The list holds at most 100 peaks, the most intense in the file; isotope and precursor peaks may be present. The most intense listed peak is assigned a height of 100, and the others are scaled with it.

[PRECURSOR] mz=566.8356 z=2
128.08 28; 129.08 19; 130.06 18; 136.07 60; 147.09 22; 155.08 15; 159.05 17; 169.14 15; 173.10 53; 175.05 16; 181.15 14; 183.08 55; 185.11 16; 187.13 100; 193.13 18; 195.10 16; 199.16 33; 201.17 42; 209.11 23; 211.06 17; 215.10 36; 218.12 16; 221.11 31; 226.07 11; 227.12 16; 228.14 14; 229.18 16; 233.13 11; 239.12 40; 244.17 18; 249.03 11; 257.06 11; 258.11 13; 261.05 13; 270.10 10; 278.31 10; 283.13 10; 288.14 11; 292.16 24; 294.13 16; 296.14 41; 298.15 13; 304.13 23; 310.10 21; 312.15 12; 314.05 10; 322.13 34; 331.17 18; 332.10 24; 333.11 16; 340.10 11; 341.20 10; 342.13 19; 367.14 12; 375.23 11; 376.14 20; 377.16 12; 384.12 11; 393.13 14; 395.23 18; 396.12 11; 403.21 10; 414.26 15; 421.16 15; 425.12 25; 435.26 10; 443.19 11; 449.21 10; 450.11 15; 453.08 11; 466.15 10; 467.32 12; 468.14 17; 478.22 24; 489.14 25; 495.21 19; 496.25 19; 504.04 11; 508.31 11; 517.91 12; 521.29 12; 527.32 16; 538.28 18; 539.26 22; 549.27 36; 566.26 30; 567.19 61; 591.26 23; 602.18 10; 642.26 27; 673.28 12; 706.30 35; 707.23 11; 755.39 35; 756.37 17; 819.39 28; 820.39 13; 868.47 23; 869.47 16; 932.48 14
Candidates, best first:
  VTLLDIM[Oxidation]IAK	very strong
Molecular formula: C51H93N11O15S; Theoretical neutral mass: 1131.6573 Da; Error: -0.6 ppm; Backbone bonds with an ion: 8 of 9; Protein match: Ataxin-10 (Atxn10, Q9ER24); Measured neutral mass: 1131.657 Da; Stretches of unproven order: V1-T2
Labelled peaks: 147.09 (y1) | 173.10 (a2) | 183.08 (b2-18) | 201.17 (b2) | 218.12 (y2) | 296.14 (y5^2 or b3-18) | 314.05 (b3) | 331.17 (y3) | 478.22 (y4) | 591.26 (y5) | 706.30 (y6) | 707.23 (y6 iso1) | 819.39 (y7) | 820.39 (y7 iso1) | 932.48 (y8)

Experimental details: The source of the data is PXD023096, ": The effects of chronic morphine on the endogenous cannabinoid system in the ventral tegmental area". Sample from Rattus norvegicus. Sample details: strain: Sprague Dawley; material: ventral tegmental area tissue; extract: RIPA lysate, SDS-PAGE in-gel trypsin digest. The mass spectrometer used for acquisition was Orbitrap Fusion Lumos. Fragment tolerance: 0.5 m/z.